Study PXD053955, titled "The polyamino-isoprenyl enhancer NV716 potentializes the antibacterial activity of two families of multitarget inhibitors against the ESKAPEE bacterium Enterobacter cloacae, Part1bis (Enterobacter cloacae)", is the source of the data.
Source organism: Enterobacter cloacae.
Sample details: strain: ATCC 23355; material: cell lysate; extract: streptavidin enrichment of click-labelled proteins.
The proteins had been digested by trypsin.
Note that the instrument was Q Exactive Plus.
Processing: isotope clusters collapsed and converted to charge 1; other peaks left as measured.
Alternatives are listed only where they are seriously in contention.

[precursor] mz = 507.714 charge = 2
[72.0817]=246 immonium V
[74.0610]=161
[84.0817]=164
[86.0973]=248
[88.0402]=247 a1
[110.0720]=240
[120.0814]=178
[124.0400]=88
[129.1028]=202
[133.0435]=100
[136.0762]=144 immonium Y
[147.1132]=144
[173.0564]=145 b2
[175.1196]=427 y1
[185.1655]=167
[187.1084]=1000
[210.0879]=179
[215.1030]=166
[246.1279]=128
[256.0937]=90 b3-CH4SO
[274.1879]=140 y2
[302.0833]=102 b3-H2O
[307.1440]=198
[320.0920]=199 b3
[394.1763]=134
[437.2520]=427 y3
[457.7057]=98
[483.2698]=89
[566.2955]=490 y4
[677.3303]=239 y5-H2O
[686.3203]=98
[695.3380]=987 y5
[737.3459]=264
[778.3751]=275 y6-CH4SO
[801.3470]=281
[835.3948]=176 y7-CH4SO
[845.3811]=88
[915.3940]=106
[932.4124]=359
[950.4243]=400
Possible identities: {"DGM(+15.99)EEYVR": "99%"}
Modified residues: oxidation on M3 | Chemical formula: C41H63N11O17S | Backbone bonds with an ion: 6 of 7 | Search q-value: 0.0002 | Measured neutral mass: 1013.413 Da